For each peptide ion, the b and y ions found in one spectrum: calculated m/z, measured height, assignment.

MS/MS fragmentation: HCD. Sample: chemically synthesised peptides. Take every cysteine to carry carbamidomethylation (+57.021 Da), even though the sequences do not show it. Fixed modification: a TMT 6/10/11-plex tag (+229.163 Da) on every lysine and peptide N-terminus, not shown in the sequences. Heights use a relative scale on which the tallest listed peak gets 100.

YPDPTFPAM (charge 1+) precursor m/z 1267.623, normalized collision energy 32
(318.148, 7) [y3]
(393.234, 32) [b1]
(465.217, 5) [y4]
(490.286, 3) [b2]
(605.313, 100) [b3]
(663.317, 5) [y6]
(702.366, 2) [b4]
(803.414, 13) [b5]
(875.397, 7) [y8]
(950.482, 20) [b6]
(1047.535, 1) [b7]
(1118.572, 4) [b8]

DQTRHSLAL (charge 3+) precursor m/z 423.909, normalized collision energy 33
(132.102, 34) [y1]
(203.139, 17) [y2]
(345.197, 7) [b1]
(365.706, 11) [b4^2+]
(434.235, 30) [b5^2+]
(473.256, 1) [b2]
(477.751, 100) [b6^2+]
(534.293, 59) [b7^2+]
(569.812, 35) [b8^2+]
(730.405, 2) [b4]

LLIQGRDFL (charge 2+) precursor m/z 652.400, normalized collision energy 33
(132.102, 4) [y1]
(279.170, 9) [y2]
(343.254, 50) [b1]
(394.197, 1) [y3]
(455.805, 27) [b6^2+]
(456.338, 39) [b2]
(513.319, 100) [b7^2+]
(550.298, 2) [y4]
(569.422, 39) [b3]
(586.853, 25) [b8^2+]
(607.320, 12) [y5]
(697.481, 28) [b4]
(735.378, 19) [y6]
(754.502, 6) [b5]
(848.462, 26) [y7]
(961.547, 38) [y8]

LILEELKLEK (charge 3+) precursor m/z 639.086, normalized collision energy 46
(343.254, 100) [b1]
(376.276, 39) [y1]
(456.338, 57) [b2]
(488.334, 5) [y4^2+]
(505.318, 27) [y2]
(544.876, 8) [y5^2+]
(569.422, 28) [b3]
(609.397, 6) [y6^2+]
(618.402, 33) [y3]
(649.428, 9) [b7^2+]
(673.918, 5) [y7^2+]
(698.465, 33) [b4]
(705.970, 2) [b8^2+]
(730.460, 8) [y8^2+]
(770.492, 2) [b9^2+]
(787.002, 4) [y9^2+]
(827.508, 41) [b5]
(940.592, 17) [b6]
(975.660, 6) [y4]
(1088.744, 3) [y5]
(1217.787, 2) [y6]
(1346.830, 3) [y7]
(1459.914, 2) [y8]